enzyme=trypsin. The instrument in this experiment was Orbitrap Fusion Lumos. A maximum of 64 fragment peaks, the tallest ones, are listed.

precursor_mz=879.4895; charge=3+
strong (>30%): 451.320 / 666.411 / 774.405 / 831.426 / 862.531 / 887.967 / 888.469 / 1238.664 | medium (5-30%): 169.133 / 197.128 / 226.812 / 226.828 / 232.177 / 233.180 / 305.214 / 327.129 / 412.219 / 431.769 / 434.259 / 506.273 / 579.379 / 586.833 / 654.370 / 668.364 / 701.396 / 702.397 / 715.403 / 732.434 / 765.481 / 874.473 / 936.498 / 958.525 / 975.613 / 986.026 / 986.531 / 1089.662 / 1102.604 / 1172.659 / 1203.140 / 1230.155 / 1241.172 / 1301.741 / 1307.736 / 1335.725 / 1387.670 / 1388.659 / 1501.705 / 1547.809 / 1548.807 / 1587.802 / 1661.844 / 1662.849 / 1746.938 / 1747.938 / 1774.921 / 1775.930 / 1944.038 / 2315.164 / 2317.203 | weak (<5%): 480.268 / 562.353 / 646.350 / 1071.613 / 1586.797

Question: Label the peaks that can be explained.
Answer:
  169.133 internal-PV-CO
  197.128 internal-PV
  305.214 cleaved tag
  327.129 internal-PDN
  412.219 internal-PVSQ
  431.769 y5^2
  434.259 b1
  451.320 y1
  562.353 y2-NH3
  579.379 y2
  586.833 b8^2
  666.411 y3
  668.364 b9^2
  715.403 b4-NH3
  732.434 b4
  765.481 y4
  774.405 b11^2
  831.426 b12^2
  862.531 y5
  887.967 b13^2
  888.469 b13^2 13C
  936.498 b14^2
  958.525 b6
  975.613 y6
  986.026 b15^2
  986.531 b15^2 13C
  1071.613 b7
  1089.662 y7
  1172.659 b8
  1301.741 y9
  1307.736 a9
  1335.725 b9
  1547.809 b11
  1548.807 b11 13C
  1661.844 b12
  1662.849 b12 13C
  1746.938 a13
  1747.938 a13 13C
  1774.921 b13
  1775.930 b13 13C

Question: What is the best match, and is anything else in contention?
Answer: [TMTpro]-EAARPEITYPDNLPVSQK[TMTpro]
Estimated confidence: firm, 99%

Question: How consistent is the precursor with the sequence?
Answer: Calculated m/z 879.4895 implies an error of 0.0 ppm.

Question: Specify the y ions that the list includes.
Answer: y1, y2, y3, y4, y5, y6, y7 and y9.

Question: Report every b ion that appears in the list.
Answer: b1, b4, b6, b7, b8, b9, b11, b12, b13, b14 and b15.

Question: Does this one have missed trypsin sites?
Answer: None present.